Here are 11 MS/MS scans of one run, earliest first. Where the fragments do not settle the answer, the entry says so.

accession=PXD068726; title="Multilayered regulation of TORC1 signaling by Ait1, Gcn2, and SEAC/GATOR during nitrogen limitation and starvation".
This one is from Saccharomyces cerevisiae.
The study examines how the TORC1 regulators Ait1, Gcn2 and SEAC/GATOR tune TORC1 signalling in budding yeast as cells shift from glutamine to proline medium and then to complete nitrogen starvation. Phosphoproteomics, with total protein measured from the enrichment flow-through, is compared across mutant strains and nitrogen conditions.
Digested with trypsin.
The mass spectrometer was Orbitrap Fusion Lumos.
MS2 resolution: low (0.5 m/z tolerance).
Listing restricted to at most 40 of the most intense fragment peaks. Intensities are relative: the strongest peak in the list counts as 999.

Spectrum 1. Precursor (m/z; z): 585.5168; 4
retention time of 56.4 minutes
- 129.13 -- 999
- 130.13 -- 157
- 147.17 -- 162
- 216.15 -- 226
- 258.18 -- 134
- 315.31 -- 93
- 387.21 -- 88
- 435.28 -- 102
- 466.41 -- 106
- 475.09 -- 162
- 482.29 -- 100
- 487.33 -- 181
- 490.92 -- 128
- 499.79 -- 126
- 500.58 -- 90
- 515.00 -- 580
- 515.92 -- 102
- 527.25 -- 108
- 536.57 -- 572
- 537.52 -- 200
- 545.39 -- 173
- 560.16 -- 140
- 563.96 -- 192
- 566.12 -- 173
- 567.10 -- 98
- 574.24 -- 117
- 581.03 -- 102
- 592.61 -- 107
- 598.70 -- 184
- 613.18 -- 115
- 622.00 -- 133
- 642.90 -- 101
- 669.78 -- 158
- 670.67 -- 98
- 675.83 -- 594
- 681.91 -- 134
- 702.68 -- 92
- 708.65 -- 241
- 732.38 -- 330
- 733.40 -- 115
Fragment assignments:
y1: 147.17
y4: 475.09
y5: 574.24
y7: 732.38
y8++: 435.28
y18+++: 708.65
b2: 216.15
b3: 315.31
b5: 545.39
b13+++: 536.57
y1-H2O: 129.13
y2-H2O: 258.18
y3-NH3: 387.21
b5-H2O: 527.25
b9-H3PO4++ or y9++: 499.79
y11++ or b11-H3PO4++: 622.00
parent-H2O++++: 581.03
y7 13C: 733.40
Candidates:
1. SKVDDLRS[Phospho]DEDEHGTVAQEK selected as M+1 (0.95)

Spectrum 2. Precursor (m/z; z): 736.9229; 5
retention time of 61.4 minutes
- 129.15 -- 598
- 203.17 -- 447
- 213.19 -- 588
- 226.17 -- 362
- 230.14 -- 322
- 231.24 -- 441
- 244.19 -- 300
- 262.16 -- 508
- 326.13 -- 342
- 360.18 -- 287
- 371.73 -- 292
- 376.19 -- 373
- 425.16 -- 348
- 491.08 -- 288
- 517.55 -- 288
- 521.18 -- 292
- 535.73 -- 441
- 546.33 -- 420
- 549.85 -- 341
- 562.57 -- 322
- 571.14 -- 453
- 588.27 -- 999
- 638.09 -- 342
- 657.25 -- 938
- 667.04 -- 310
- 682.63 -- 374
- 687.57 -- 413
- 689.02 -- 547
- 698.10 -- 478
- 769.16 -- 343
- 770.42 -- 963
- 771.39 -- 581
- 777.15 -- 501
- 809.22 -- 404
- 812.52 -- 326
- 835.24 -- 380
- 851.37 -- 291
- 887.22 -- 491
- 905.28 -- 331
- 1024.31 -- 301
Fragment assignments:
y2: 262.16
y3: 376.19
y4: 491.08
y5: 588.27
y8: 905.28
y9++: 517.55
b2: 203.17
b6: 657.25
b7: 770.42
y1-H2O: 129.15
b8-H2O: 851.37
y18+++ or y12++: 689.02
b7 13C: 771.39
Candidates:
1. SDNKPDIVEEETEENKEDDSNNDKESTPDNDK selected as M+1 (0.90)

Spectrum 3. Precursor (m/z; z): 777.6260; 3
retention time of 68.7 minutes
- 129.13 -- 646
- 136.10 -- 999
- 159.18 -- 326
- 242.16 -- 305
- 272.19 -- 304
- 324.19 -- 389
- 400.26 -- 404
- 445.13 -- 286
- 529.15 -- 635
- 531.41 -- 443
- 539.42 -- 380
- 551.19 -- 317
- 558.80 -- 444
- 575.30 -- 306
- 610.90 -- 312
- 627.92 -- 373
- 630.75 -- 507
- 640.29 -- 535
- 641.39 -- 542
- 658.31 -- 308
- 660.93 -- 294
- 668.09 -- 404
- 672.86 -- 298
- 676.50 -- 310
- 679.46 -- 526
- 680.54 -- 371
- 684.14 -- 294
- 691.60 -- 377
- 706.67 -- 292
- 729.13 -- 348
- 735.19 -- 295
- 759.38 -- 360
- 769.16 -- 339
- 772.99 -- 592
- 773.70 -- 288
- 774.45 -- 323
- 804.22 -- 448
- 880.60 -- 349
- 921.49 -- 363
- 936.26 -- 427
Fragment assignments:
y2: 272.19
y3: 400.26
y4: 529.15
y5: 658.31
y7: 936.26
y12++: 769.16
imm Y: 136.10
Candidates:
1. DDS[Phospho]DLS[Phospho]DKDNEYDEEKPR selected as M+1 (0.90)

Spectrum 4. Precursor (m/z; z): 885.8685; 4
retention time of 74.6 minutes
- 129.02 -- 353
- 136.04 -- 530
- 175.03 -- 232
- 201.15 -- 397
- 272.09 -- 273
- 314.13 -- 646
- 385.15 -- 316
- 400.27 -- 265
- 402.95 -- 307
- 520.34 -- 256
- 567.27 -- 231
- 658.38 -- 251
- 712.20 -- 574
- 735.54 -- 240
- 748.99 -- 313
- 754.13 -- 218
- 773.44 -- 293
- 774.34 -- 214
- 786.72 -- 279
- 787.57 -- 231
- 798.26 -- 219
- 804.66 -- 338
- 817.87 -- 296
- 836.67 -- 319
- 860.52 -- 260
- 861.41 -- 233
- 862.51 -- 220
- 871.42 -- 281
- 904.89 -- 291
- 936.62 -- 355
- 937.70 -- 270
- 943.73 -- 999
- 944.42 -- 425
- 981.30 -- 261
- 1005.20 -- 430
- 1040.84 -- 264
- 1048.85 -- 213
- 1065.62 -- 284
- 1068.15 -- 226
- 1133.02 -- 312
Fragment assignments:
y1: 175.03
y2: 272.09
y3: 400.27
y5: 658.38
y6: 773.44
y7: 936.62
y8: 1065.62
y17++: 1068.15
b2: 201.15
b14++: 804.66
y14-H3PO4++: 860.52
b3-H2O: 314.13
b4-H2O: 385.15
b13-H3PO4++ or y11++: 712.20
imm Y: 136.04
y7 13C: 937.70
Candidates:
1. EAMAIS[Phospho]EHNVKDDSDLS[Phospho]DKDNEYDEEKPR selected as M+1 (0.55)
2. EAMAISEHNVKDDS[Phospho]DLS[Phospho]DKDNEYDEEKPR selected as M+1 (0.25)
3. EAMAIS[Phospho]EHNVKDDS[Phospho]DLSDKDNEYDEEKPR selected as M+1 (0.15)
Localization is not certain.

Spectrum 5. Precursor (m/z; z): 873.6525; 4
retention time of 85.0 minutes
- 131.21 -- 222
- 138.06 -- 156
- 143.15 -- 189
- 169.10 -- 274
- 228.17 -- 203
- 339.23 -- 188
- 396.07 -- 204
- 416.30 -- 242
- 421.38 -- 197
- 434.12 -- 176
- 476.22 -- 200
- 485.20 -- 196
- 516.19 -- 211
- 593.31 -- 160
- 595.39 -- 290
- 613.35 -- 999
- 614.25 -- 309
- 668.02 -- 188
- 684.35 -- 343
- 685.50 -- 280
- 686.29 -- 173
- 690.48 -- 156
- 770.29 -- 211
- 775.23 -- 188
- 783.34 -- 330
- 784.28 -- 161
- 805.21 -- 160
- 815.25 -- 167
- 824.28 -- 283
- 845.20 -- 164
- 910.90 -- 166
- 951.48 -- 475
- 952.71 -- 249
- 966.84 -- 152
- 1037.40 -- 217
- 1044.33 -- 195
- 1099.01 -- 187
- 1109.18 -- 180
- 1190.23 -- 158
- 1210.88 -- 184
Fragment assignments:
y5: 516.19
y6: 613.35
y7: 684.35
y8: 783.34
y10: 951.48
y10++: 476.22
b4: 434.12
b13++: 770.29
y6 13C: 614.25
y8 13C: 784.28
Candidates:
1. AM[Oxidation]NTPEGKNES[Phospho]FHDNLSESQVQPAVAPPNTGK selected as M+1 (0.35)
2. AM[Oxidation]NT[Phospho]PEGKNESFHDNLSESQVQPAVAPPNTGK selected as M+1 (0.20)
3. AM[Oxidation]NTPEGKNESFHDNLS[Phospho]ESQVQPAVAPPNTGK selected as M+1 (0.15)
4. AM[Oxidation]NTPEGKNESFHDNLSES[Phospho]QVQPAVAPPNTGK selected as M+1 (0.15)
Localization is not certain.

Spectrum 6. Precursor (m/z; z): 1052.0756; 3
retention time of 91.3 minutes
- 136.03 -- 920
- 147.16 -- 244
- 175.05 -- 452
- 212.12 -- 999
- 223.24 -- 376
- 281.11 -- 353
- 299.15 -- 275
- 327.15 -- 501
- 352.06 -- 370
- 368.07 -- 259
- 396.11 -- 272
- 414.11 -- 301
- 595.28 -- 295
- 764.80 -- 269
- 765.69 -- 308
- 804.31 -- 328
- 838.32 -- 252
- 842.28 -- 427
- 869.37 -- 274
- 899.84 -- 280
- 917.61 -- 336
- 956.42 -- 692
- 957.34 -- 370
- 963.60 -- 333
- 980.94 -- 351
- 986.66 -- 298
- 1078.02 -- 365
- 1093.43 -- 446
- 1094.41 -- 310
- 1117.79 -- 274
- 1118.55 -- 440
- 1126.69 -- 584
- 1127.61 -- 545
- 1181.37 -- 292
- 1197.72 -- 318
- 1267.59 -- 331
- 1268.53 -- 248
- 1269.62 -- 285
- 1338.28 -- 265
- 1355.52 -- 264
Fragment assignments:
y1: 175.05
y5: 595.28
y7: 842.28
y8: 956.42
y9: 1093.43
y11: 1267.59
y14++: 764.80
y15++: 838.32
y17++: 963.60
y19++: 1078.02
y20++: 1126.69
a2: 223.24
y20-H2O++ or y20-NH3++: 1117.79
imm Y: 136.03
y8 13C: 957.34
y9 13C: 1094.41
y11 13C: 1268.53
Candidates:
1. YSDS[Phospho]PNSAPNDSYFSSSSSHNSC[Carbamidomethyl]SFGER selected as M+1 (0.65)
2. YS[Phospho]DSPNSAPNDSYFSSSSSHNSC[Carbamidomethyl]SFGER selected as M+1 (0.15)
3. YSDSPNS[Phospho]APNDSYFSSSSSHNSC[Carbamidomethyl]SFGER selected as M+1 (0.10)
Localization is not certain.

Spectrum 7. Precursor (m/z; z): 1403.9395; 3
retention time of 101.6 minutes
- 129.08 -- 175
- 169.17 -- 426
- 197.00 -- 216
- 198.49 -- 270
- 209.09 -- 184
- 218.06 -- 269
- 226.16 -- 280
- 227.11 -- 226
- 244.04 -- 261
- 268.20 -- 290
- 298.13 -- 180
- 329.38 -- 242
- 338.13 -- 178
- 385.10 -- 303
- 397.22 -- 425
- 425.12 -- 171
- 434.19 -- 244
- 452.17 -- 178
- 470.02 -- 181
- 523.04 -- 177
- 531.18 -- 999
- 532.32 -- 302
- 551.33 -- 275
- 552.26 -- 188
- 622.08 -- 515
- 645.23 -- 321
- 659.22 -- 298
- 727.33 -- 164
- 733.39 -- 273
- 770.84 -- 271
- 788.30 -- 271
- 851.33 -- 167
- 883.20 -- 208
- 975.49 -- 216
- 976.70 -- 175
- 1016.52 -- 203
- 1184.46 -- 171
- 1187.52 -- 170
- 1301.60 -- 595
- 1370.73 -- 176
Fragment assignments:
y2: 218.06
y4: 434.19
y5: 531.18
y6: 645.23
y9: 975.49
y12: 1301.60
b2: 244.04
b7++: 385.10
y1-H2O: 129.08
y11-NH3: 1187.52
b4-H2O: 452.17
b8-NH3: 851.33
y5 13C: 532.32
Candidates:
1. ENEPVAEVADENKMPEDTTDVEQVAS[Phospho]PNDNESNPSEAK selected as M+1 (0.75)
2. ENEPVAEVADENKMPEDT[Phospho]TDVEQVASPNDNESNPSEAK selected as M+1 (0.05)
3. ENEPVAEVADENKMPEDTT[Phospho]DVEQVASPNDNESNPSEAK selected as M+1 (0.05)
Localization is not certain.

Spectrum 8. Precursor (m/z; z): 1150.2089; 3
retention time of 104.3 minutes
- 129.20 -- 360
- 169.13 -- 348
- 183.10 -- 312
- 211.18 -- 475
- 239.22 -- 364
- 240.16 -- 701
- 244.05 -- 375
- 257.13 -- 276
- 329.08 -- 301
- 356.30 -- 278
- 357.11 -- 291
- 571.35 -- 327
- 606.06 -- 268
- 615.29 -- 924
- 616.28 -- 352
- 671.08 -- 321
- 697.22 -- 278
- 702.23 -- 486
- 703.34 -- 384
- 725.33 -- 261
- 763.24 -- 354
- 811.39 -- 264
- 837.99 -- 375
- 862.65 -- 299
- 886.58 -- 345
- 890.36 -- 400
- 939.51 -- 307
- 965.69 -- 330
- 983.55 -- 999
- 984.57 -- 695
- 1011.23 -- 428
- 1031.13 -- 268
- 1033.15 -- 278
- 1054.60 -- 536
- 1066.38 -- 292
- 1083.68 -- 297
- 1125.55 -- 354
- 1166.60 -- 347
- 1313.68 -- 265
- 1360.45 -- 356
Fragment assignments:
y5: 615.29
y6: 702.23
y8: 886.58
y9: 983.55
y10: 1054.60
y11: 1125.55
y13: 1313.68
b10: 1011.23
y1-H2O: 129.20
y5 13C: 616.28
y9 13C: 984.57
Candidates:
1. DVQKPSDGPSATAS[Phospho]ENEQAAASTAAPALSPEEIK selected as M+1 (0.25)
2. DVQKPS[Phospho]DGPSATASENEQAAASTAAPALSPEEIK selected as M+1 (0.25)
3. DVQKPSDGPS[Phospho]ATASENEQAAASTAAPALSPEEIK selected as M+1 (0.10)
4. DVQKPSDGPSAT[Phospho]ASENEQAAASTAAPALSPEEIK selected as M+1 (0.10)
5. another sequence or form (0.30)
Localization is not certain.

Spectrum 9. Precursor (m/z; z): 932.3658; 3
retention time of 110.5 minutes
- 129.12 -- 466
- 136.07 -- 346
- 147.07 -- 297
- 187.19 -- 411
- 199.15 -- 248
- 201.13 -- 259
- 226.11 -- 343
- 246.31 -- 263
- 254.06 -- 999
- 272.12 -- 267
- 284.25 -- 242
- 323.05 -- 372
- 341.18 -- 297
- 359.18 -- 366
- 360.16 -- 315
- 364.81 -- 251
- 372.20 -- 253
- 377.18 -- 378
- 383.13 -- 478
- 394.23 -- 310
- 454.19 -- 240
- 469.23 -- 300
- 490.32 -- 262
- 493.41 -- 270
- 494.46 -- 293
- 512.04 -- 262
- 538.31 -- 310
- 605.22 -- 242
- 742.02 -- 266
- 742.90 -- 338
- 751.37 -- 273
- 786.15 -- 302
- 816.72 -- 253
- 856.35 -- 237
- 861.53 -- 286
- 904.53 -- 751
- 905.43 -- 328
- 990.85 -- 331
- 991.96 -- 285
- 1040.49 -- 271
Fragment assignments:
y1: 147.07
y2: 246.31
y5: 605.22
y8: 904.53
b6: 742.90
b6++: 372.20
y1-H2O: 129.12
b3-H3PO4: 272.12
y8 13C: 905.43
Candidates:
1. SS[Phospho]DEEDFNDIY[Phospho]GDDKPTTTEEVK selected as M+1 (0.20)
2. S[Phospho]SDEEDFNDIY[Phospho]GDDKPTTTEEVK selected as M+1 (0.20)
3. S[Phospho]S[Phospho]DEEDFNDIYGDDKPTTTEEVK selected as M+1 (0.10)
4. S[Phospho]SDEEDFNDIYGDDKPTT[Phospho]TEEVK selected as M+1 (0.10)
5. another sequence or form (0.40)
Localization is not certain.

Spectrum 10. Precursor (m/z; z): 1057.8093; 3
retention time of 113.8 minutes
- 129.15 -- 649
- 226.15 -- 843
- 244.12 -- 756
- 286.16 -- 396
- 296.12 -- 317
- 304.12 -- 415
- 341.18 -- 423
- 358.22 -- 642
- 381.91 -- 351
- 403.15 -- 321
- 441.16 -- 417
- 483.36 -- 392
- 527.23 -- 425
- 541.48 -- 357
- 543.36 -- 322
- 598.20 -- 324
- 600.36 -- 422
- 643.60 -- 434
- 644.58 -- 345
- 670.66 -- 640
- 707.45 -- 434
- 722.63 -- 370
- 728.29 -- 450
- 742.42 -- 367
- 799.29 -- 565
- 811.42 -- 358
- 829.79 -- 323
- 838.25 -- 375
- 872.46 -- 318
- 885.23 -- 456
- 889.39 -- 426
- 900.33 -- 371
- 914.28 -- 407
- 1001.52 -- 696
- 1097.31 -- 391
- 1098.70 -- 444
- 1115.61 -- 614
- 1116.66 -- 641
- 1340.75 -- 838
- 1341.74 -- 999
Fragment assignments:
y2: 244.12
y3: 358.22
y5: 600.36
y6: 728.29
y7: 799.29
y9: 1001.52
y10: 1115.61
y12: 1340.75
b3: 304.12
b4: 403.15
b15++: 742.42
y1-H2O: 129.15
y2-H2O: 226.15
b3-H2O: 286.16
b9-NH3 or y8: 900.33
Candidates:
1. SSEVSSQDPDS[Phospho]GVAGEFAPQNTTAQLENPK selected as M+1 (0.40)
2. SSEVSS[Phospho]QDPDSGVAGEFAPQNTTAQLENPK selected as M+1 (0.35)
3. SSEVS[Phospho]SQDPDSGVAGEFAPQNTTAQLENPK selected as M+1 (0.10)
Localization is not certain.

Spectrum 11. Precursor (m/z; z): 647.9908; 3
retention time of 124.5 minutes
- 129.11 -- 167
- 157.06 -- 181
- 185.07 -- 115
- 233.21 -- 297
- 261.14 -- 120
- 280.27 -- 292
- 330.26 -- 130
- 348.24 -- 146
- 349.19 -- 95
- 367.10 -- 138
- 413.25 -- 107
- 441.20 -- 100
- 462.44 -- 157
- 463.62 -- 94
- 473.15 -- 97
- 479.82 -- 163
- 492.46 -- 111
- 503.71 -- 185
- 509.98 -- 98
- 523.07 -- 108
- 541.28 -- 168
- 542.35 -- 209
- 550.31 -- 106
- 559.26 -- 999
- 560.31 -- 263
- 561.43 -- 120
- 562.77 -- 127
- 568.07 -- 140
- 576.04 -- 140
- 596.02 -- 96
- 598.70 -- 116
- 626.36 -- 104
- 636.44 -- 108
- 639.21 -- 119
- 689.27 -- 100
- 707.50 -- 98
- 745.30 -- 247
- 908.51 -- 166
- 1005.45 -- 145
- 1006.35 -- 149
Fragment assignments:
y2: 261.14
y3: 348.24
y4: 462.44
y5: 559.26
y5++: 280.27
y7: 745.30
y8: 908.51
y9: 1005.45
y9++: 503.71
b2: 185.07
b11++: 598.70
y1-H2O: 129.11
y5-H2O: 541.28
a2: 157.06
y5 13C: 560.31
Candidates:
1. AIPS[Phospho]LSSSIPYSVPNSNK selected as M+1 (0.30)
2. AIPSLSSS[Phospho]IPYSVPNSNK selected as M+1 (0.20)
3. AIPSLS[Phospho]SSIPYSVPNSNK selected as M+1 (0.20)
4. AIPSLSS[Phospho]SIPYSVPNSNK selected as M+1 (0.15)
Localization is not certain.